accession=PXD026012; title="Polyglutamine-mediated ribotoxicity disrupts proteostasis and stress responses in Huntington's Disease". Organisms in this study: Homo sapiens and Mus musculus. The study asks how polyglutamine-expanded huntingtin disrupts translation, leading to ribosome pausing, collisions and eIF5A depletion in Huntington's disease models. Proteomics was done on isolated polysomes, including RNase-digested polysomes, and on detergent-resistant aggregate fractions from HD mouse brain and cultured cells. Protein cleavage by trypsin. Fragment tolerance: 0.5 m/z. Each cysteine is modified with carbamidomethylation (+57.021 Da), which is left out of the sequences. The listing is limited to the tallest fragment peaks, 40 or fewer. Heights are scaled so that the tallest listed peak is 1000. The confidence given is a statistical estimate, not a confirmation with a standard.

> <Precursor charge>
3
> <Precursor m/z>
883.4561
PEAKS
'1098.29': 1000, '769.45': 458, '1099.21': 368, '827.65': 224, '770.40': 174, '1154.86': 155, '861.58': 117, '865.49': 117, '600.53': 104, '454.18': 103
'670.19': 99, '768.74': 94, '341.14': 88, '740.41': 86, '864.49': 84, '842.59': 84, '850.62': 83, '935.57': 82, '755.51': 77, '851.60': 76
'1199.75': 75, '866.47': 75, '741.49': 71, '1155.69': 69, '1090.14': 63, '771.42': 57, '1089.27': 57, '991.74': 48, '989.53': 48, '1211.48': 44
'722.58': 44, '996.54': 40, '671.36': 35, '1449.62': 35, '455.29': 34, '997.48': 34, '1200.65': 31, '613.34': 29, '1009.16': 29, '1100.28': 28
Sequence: [Carbamyl]-AILLPDLSEPNNEPLFSPASEVPR (weak, 40%); else none of these (weak, 60%)
Neutral mass: 2647.346 Da
Annotation: y7 755.51; y8 842.59; y9 989.53; y11 1199.75; y11²⁺ 600.53; y15²⁺ 827.65; y17²⁺ 935.57; y20²⁺ 1098.29; y21²⁺ 1154.86; y22²⁺ 1211.48; b3 341.14; b4 454.18; b13 1449.62; y20-H2O²⁺ 1089.27; b4 iso1 455.29; y11 iso1 1200.65